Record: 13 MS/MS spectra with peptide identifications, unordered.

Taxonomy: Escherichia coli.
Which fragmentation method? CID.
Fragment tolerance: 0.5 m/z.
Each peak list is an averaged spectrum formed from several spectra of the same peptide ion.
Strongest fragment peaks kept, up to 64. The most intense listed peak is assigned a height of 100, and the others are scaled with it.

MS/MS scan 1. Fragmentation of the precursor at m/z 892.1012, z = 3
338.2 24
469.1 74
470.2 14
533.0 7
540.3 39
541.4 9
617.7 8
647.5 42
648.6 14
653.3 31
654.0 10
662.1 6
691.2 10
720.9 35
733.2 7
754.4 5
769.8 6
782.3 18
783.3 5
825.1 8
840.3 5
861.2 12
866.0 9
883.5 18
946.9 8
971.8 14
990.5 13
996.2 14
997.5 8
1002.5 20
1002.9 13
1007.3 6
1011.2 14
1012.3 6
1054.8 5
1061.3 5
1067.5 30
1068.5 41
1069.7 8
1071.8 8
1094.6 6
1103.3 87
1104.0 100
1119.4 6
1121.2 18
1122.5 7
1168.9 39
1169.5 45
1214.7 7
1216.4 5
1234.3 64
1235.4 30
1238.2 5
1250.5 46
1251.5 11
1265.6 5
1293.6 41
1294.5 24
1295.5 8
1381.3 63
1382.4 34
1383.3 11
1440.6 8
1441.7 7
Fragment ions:
1104.0	b21++
469.1	y3
1234.3	b12
1250.5	b23++
1169.5	b22++
647.5	y11++
1293.6	y11
1068.5	b20++
540.3	y4
720.9	y12++
653.3	y5
1067.5	y9
1235.4	b12 M+1
1294.5	y11 M+1
338.2	y2
1002.5	b19-H2O++
1121.2	y20++
782.3	y6
883.5	y7
996.2	y8
971.8	y17++
1011.2	b19++
470.2	y3 M+1
990.5	b10
861.2	b9
691.2	b13++
541.4	y4 M+1
617.7	b12++
1071.8	y19++
946.9	b18++
1440.6	y12
1441.7	y12 M+1
733.2	b7
1007.3	y18++
1094.6	b21-H2O++
662.1	b6
783.3	y6 M+1
1238.2	y22++
Best candidate: AQAYVEAGAEMLFPEAITELAMYR (confidence 99%)
Molecular formula: C120H184N28O37S2
Protein match: 2-methylisocitrate lyase (prpB, P77541)
Location: 174-197

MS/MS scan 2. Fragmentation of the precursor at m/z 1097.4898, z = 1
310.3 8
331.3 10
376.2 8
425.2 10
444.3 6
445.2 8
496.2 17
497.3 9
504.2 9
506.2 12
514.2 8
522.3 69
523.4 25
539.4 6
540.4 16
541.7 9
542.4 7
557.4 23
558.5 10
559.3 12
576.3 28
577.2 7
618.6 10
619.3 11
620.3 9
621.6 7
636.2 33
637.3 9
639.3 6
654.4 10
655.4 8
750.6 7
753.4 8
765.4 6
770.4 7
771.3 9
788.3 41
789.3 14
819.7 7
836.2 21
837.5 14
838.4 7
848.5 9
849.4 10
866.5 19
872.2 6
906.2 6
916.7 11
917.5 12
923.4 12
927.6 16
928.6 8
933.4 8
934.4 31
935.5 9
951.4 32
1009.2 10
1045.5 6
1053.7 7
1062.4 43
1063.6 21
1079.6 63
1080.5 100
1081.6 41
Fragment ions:
1080.5	prec-NH3
522.3	y4
1079.6	prec-H2O
788.3	b7
636.2	y5
951.4	b8
934.4	b8-NH3
576.3	b5
523.4	y4 M+1
789.3	b7 M+1
923.4	a8
425.2	y3
504.2	y4-H2O
935.5	b8-NH3 M+1
637.3	y5 M+1
310.3	y2
770.4	b7-H2O
577.2	b5 M+1
765.4	y6
Best candidate: FNAENPDYK (confidence 99%)
Molecular formula: C49H68N12O17
Protein match: sn-glycerol-3-phosphate-binding periplasmic protein UgpB (ugpB, P0AG80)
Location: 48-56

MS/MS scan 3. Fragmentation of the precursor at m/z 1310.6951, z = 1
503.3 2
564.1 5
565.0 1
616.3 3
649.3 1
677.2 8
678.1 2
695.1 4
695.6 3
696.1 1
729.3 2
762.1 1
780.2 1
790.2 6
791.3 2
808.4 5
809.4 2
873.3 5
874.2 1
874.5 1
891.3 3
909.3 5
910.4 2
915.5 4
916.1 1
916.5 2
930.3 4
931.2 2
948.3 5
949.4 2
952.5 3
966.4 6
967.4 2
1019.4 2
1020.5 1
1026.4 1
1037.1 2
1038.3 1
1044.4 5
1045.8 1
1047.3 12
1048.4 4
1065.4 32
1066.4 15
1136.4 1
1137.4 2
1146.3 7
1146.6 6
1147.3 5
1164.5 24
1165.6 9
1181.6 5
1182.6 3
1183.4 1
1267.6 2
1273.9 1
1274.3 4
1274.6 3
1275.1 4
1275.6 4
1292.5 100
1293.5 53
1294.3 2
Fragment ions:
1292.5	prec-H2O
1065.4	b10
1164.5	b11
1066.4	b10 M+1
1047.3	b10-H2O
1165.6	b11 M+1
677.2	b6-H2O
1181.6	y11
915.5	y9
1048.4	b10-H2O M+1
1182.6	y11 M+1
891.3	b8-H2O
616.3	y6
678.1	b6-H2O M+1
Best candidate: EHEGEIITGVVK (confidence 99%)
Molecular formula: C57H95N15O20
Protein match: Transcription termination/antitermination protein NusA (nusA, P0AFF6)
Location: 132-143

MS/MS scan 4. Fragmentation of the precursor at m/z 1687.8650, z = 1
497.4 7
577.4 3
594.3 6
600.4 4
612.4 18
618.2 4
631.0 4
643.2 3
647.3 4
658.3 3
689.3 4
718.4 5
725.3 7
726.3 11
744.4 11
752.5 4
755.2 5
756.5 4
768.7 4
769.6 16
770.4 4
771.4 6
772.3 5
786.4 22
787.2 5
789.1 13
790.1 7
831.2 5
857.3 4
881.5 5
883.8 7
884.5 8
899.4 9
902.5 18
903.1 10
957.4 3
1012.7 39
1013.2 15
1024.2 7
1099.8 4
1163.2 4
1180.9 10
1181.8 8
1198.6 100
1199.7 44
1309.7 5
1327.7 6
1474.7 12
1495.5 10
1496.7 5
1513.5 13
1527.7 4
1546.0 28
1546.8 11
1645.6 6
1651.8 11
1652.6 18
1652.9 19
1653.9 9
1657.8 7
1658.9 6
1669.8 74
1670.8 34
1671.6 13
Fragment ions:
1198.6	y11
1669.8	prec-H2O
1199.7	y11 M+1
1012.7	y9
1546.0	y14
786.4	y7
902.5	b9
1513.5	b15
1474.7	y13
1546.8	y14 M+1
899.4	y8
884.5	b9-H2O
1327.7	y12
771.4	b8-H2O
Best candidate: AAAFEGELIPASQIDR (confidence 99%)
Molecular formula: C74H118N20O25
Protein match: Large ribosomal subunit protein uL10 (rplJ, P0A7J3)
Location: 110-125

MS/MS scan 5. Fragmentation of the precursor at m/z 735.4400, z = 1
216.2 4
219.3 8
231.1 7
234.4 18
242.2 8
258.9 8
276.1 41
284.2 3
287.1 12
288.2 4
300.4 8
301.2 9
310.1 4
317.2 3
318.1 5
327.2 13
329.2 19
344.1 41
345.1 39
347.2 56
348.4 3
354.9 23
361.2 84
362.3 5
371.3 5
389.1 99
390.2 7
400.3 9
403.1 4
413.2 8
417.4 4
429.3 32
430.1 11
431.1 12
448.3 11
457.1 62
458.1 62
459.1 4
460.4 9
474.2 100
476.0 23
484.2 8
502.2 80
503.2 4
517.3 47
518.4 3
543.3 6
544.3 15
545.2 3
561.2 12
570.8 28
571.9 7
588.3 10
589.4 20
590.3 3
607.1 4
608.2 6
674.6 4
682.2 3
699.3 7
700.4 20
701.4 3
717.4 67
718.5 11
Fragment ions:
474.2	a5
389.1	b4
361.2	a4
502.2	b5
717.4	prec-H2O
347.2	y3
517.3	y5
276.1	b3
589.4	b6
329.2	y3-H2O
588.3	y6
460.4	y4
484.2	b5-H2O
390.2	b4 M+1
503.2	b5 M+1
590.3	b6 M+1
518.4	y5 M+1
Best candidate: FAGLISK (confidence 99%)
Molecular formula: C35H58N8O9
Protein match: Ribosomal protein uL3 glutamine methyltransferase (prmB, P39199)
Location: 125-131

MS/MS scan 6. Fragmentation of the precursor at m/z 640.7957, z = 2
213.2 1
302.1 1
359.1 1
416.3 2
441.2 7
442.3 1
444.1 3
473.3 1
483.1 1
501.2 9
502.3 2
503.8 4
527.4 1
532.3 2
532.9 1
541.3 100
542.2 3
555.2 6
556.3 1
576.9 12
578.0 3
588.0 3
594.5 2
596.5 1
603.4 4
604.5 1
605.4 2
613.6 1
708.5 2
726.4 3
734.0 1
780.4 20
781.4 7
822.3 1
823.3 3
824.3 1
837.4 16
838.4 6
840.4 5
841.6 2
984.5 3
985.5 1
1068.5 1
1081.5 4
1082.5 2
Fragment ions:
541.3	y11++
780.4	y8
837.4	y9
576.9	y12++
501.2	b6
441.2	y4
781.4	y8 M+1
838.4	y9 M+1
555.2	y5
840.4	b10
603.4	b13++
1081.5	y11
726.4	b9
444.1	b5
984.5	y10
823.3	b10-NH3
605.4	y13++
708.5	b9-H2O
416.3	a5
1082.5	y11 M+1
502.3	b6 M+1
841.6	b10 M+1
1068.5	b12
556.3	y5 M+1
985.5	y10 M+1
442.3	y4 M+1
824.3	b10-NH3 M+1
Best candidate: AGAPFGPGANPMHG (confidence 99%)
Molecular formula: C56H81N17O16S
Protein match: Formate acetyltransferase 1 (pflB, P09373)
Location: 626-639

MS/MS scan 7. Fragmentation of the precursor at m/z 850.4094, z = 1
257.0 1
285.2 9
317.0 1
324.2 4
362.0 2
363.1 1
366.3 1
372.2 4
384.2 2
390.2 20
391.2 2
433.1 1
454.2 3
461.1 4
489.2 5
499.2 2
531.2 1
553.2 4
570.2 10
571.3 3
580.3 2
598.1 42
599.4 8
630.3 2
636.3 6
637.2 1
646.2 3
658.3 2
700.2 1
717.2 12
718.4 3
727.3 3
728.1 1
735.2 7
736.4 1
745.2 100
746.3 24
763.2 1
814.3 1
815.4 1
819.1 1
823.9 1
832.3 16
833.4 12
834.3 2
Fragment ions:
745.2	b6
598.1	b5
746.3	b6 M+1
390.2	y3
832.3	prec-H2O
717.2	a6 or y6-H2O
570.2	a5
727.3	b6-H2O
391.2	y3 M+1
Best candidate: DVFVHFS (confidence 99%)
Molecular formula: C41H55N9O11

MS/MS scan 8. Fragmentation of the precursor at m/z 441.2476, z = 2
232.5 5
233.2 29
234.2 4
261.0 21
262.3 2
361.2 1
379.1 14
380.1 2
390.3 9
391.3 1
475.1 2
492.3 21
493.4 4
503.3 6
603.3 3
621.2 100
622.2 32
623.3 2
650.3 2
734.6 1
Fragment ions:
621.2	y5
622.2	y5 M+1
233.2	a2
492.3	y4
261.0	b2
379.1	y3
390.3	b3
503.3	b4
493.4	y4 M+1
603.3	y5-H2O
380.1	y3 M+1
391.3	b3 M+1
Best candidate: FIELFGR (confidence 99%)
Molecular formula: C43H64N10O10
Protein match: Chitooligosaccharide deacetylase ChbG (chbG, P37794)
Location: 111-117

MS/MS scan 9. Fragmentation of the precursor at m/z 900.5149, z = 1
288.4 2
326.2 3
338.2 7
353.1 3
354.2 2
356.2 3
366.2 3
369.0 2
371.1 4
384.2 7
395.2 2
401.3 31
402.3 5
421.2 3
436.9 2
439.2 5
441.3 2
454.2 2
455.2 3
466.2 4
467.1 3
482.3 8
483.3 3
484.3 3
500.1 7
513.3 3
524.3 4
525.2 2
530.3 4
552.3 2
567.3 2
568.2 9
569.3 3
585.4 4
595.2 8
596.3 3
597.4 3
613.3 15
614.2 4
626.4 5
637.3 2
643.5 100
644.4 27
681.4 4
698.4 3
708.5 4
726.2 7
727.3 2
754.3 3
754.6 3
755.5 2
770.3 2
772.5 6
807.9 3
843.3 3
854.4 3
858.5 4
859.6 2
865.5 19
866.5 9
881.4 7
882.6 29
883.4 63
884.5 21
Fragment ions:
643.5	y5
883.4	prec-NH3
401.3	y3
882.6	prec-H2O
644.4	y5 M+1
613.3	b6
595.2	b6-H2O
402.3	y3 M+1
614.2	b6 M+1
596.3	b6-H2O M+1
Best candidate: GAELELLR (confidence 99%)
Molecular formula: C39H69N11O13
Protein match: Isoleucine--tRNA ligase (ileS, P00956)
Location: 298-305

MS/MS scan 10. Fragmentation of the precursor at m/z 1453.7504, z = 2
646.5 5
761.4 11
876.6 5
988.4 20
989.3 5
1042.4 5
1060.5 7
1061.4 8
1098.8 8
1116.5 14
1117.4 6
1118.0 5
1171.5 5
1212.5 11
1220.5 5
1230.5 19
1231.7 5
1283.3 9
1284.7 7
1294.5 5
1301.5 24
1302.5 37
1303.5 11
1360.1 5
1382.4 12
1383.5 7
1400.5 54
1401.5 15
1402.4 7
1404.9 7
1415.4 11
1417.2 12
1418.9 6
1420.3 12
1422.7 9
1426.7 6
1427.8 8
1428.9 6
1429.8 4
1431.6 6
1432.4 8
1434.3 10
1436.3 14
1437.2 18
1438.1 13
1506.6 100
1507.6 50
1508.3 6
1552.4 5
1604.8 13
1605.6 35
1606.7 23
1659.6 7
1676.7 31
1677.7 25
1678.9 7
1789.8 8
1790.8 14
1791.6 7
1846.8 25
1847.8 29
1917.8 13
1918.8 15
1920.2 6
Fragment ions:
1506.6	y12
1400.5	b15
1507.6	y12 M+1
1302.5	y10
1605.6	y13
1676.7	y14
1847.8	y16 M+1
1846.8	y16
1677.7	y14 M+1
1301.5	b14
1606.7	y13 M+1
988.4	y8
1230.5	b13
1401.5	b15 M+1
1790.8	b18
1116.5	y9
1604.8	b17
1917.8	y17
761.4	y6
1303.5	y10 M+1
1212.5	b13-H2O
1789.8	y15
1060.5	b11
1659.6	y14-NH3
1431.6	y11-H2O
1231.7	b13 M+1
1042.4	b11-H2O
Best candidate: EVTALGAAYLAGLAVGFWQNLDELQEK (confidence 90%)
Molecular formula: C133H204N32O41
Protein match: Glycerol kinase (glpK, P0A6F3)
Location: 438-464

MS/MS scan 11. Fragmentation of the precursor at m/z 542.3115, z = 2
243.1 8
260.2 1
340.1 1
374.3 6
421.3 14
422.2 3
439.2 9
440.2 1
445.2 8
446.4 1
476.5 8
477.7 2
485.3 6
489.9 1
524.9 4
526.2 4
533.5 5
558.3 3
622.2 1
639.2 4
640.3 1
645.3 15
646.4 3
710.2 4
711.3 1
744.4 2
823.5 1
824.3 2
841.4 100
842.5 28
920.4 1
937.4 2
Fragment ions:
841.4	y8
842.5	y8 M+1
645.3	y6
421.3	y8++
439.2	b5
476.5	y9-H2O++
445.2	y4
243.1	b3 or y2-NH3
374.3	y3
485.3	y9++
526.2	b6
710.2	b8
639.2	b7
646.4	y6 M+1
558.3	y5
744.4	y7
937.4	b10
622.2	b7-NH3
446.4	y4 M+1
920.4	b10-NH3
340.1	b4
711.3	b8 M+1
440.2	b5 M+1
640.3	b7 M+1
Best candidate: GGQPVSLANLK (confidence 99%)
Molecular formula: C47H82N14O15
Protein match: Tryptophanase (tnaA, P0A853)
Location: 201-211

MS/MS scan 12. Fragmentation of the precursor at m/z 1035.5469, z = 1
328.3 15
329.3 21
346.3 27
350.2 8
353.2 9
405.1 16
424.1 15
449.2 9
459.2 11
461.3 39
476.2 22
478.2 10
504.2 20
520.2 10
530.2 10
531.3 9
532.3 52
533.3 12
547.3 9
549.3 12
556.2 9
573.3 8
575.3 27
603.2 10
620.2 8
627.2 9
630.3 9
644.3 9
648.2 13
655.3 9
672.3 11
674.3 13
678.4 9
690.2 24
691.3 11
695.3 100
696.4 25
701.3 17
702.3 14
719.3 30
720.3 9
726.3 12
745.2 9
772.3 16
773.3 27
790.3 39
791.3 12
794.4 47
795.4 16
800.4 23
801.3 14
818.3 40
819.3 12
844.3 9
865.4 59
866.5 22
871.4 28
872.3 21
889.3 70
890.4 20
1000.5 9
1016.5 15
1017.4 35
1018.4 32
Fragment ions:
695.3	y6
889.3	b9
865.4	y8
532.3	y5
794.4	y7
818.3	b8
790.3	a8
461.3	y4
1017.4	prec-H2O
871.4	b9-H2O
346.3	y3
575.3	b6
696.4	y6 M+1
690.2	b7
800.4	b8-H2O
476.2	a5
866.5	y8 M+1
504.2	b5
890.4	b9 M+1
795.4	y7 M+1
801.3	b8-H2O M+1
819.3	b8 M+1
533.3	y5 M+1
691.3	b7 M+1
672.3	b7-H2O
547.3	a6
Best candidate: AVAVYADQAK (confidence 99%)
Molecular formula: C46H74N12O15
Protein match: Aerobic C4-dicarboxylate transport protein (dctA, P0A830)
Location: 116-125

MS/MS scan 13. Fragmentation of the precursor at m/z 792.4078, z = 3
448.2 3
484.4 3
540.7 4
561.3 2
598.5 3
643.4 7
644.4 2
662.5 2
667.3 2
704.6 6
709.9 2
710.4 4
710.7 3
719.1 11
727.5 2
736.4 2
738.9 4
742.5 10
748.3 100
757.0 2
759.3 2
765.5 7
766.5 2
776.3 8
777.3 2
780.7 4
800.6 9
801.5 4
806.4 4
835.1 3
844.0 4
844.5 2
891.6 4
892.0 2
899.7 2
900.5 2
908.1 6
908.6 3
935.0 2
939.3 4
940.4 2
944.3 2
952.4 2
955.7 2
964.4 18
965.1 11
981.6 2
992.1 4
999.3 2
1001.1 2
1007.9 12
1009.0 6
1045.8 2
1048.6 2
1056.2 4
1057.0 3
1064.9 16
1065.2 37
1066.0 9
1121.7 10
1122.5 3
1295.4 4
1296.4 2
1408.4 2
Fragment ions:
748.3	b21+++
1065.2	b20++
964.4	b18++
1007.9	b19++
719.1	b14++
1121.7	b21++
800.6	b15++
776.3	y7
908.1	b17++
939.3	y8
540.7	b11++
1295.4	y11
844.0	b16++
448.2	y4
598.5	b12++
484.4	b10++
777.3	y7 M+1
662.5	b13++
561.3	y5
1296.4	y11 M+1
940.4	y8 M+1
Best candidate: ATLKPEGQAALDQLYSQLSNLD (confidence 99%)
Molecular formula: C103H167N27O37
Protein match: Outer membrane protein A (ompA, P0A910)
Location: 228-249